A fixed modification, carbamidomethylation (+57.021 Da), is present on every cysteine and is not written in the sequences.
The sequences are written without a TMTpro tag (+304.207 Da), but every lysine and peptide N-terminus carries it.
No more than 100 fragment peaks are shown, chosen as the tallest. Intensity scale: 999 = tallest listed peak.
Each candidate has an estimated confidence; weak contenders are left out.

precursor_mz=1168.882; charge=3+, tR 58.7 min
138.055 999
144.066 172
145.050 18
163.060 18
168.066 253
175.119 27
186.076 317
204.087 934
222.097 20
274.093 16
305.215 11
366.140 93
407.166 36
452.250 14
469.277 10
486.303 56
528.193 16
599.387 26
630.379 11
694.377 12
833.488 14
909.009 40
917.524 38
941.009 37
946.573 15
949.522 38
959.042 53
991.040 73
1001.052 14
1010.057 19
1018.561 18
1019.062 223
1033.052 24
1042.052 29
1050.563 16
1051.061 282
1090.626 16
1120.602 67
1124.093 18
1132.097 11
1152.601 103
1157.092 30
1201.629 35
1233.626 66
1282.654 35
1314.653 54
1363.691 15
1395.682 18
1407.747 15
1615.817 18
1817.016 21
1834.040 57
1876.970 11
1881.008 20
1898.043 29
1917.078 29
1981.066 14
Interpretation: M[Oxidation]IEN[Glycan:HexNAc4Hex4Fuc1]GSLSFLPTLR, probability 0.90
Modified residues: oxidation on M1 and an N-glycan of composition HexNAc4Hex4Fuc1 on N4; Molecular formula: C140[13C]7H243N23[15N]2O69S; Share of listed intensity explained: 75%; From protein: Biglycan (BGN, P21810); Order not shown by the fragments: I2-E3, G5-S6, S8-F9, P11-L13
Fragment matches: y1 at 175.12 | y4 at 486.30 | y5 at 599.39 | y7 at 833.49 | y8 at 946.57 | y10 at 1090.63 | b1 at 452.25 | b3 at 694.38 | y4-NH3 at 469.28 | b3-CH4SO at 630.38 | HexNAc fragment at 138.06 | HexNAc fragment at 144.07 | HexNAc-2H2O at 168.07 | HexNAc-H2O at 186.08 | HexNAc at 204.09 | HexHexNAc at 366.14 | Hex2HexNAc at 528.19 | Y0++ at 949.52 | Y1++ at 1051.06 | Y1+Fuc++ at 1124.09 | Y3++ at 1233.63 | Y4++ at 1314.65 | Y5++ at 1395.68 | Y0 at 1898.04 | intact tag at 305.22

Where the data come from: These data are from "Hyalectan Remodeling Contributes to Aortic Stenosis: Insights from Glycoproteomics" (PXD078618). The origin of the sample is Homo sapiens. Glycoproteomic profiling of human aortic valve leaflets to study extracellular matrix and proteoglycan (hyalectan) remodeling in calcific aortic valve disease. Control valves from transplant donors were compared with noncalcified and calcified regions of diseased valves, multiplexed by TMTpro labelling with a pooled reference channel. Guanidine HCl extracts of valve leaflets; reduction, alkylation, trypsin/LysC digestion, C18 cleanup, TMTpro 16plex labelling, HILIC-Z glycopeptide enrichment into 16 fractions; nanoLC C18 on Orbitrap Ascend with HCD-alt-EThcD. Cleaved with trypsin. The spectra come from Orbitrap Ascend, and fragmentation was by HCD.